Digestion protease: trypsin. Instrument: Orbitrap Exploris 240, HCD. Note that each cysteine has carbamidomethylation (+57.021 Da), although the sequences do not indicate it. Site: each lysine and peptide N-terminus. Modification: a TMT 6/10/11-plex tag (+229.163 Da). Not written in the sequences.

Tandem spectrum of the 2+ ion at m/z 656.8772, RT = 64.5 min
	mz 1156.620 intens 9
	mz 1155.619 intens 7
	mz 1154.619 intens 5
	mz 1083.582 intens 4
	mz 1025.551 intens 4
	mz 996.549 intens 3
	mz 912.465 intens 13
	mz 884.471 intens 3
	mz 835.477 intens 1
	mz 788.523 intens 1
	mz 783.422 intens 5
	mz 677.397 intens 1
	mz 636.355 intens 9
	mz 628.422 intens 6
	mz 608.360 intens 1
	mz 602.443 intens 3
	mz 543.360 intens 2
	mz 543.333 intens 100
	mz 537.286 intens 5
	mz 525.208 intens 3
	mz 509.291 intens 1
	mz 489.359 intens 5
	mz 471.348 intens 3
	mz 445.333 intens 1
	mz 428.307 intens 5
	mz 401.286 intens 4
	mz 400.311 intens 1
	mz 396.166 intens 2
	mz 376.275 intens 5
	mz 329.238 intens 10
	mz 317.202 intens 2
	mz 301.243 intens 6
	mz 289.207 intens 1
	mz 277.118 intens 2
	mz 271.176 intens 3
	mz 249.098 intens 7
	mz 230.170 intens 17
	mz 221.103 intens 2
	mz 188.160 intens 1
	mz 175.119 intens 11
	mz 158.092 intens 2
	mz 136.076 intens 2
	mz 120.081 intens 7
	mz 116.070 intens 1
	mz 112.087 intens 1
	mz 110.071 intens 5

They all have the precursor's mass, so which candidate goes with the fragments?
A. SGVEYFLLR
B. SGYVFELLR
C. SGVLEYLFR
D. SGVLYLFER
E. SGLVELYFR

Answer: B

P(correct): 99%
What each peak is:
175.119,y1+
401.286,y3+
677.397,y5+
996.549,y8+
317.202,b1+
537.286,b3+
636.355,b4+
783.422,b5+
912.465,b6+
1025.551,b7+
158.092,y1-NH3+
271.176,y2-NH3+
289.207,a1+
509.291,a3+
608.360,a4+
884.471,a6+
112.087,imm(R-NH3)
120.081,imm(F)
136.076,imm(Y)
230.170,intact tag